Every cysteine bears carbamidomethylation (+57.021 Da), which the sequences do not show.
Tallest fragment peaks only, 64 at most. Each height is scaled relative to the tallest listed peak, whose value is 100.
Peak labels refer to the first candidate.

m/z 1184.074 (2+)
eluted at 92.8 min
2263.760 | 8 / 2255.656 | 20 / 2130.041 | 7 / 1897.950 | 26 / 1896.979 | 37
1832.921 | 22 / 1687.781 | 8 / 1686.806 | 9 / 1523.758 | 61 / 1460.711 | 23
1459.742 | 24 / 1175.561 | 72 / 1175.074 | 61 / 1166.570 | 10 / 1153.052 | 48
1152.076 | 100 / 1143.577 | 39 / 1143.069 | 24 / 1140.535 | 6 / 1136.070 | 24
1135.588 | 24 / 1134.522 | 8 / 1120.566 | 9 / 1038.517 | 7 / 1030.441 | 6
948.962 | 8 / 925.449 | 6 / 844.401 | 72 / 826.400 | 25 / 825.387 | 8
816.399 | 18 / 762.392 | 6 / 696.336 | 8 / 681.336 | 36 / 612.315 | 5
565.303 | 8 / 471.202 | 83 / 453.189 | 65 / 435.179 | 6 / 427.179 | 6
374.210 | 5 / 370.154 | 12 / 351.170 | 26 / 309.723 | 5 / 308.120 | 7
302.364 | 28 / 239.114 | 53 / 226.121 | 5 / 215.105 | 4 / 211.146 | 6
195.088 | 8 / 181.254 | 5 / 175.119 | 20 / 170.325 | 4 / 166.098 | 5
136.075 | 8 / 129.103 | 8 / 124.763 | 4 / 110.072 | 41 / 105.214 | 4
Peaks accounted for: 1152.076 (prec-CH4SO++) | 471.202 (b4) | 1175.561 (prec-NH3++) | 844.401 (b7) | 453.189 (b4-H2O) | 1523.758 (y14) | 1175.074 (prec-H2O++) | 239.114 (b2) | 110.072 (immonium H) | 681.336 (b6) | 351.170 (y3) | 826.400 (b7-H2O) | 1459.742 (y14-CH4SO) | 370.154 (b3) | 1686.806 (y15) | 1120.566 (y10-H2O) | 136.075 (immonium Y) | 565.303 (y5) | 948.962 (y17++) | 129.103 (y1-H2O) | 696.336 (y6) | 825.387 (y7) | 211.146 (internal PI) | 374.210 (internal PIY)
Leading candidate: HTMTPIYPSSNTLVEMTLGM[+15.9949]K
Reliability: 0.90
Elemental formula: C102H167N25O33S3
Calculated mass: 2366.1320 Da
Matched intensity: 62%
Cleavages seen: 9 of 20
Protein match: Serine/threonine-protein kinase TBK1 (TBK1, Q9UHD2)
Protein positions: 671-691
Order taken from the database: H1-T2, P5-I6, P8-V14, T17-L18, G19-K21

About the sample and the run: organism=Homo sapiens. Experimental condition: material: cultured breast cancer cells. Protein cleavage by trypsin. Fragmentation method: HCD.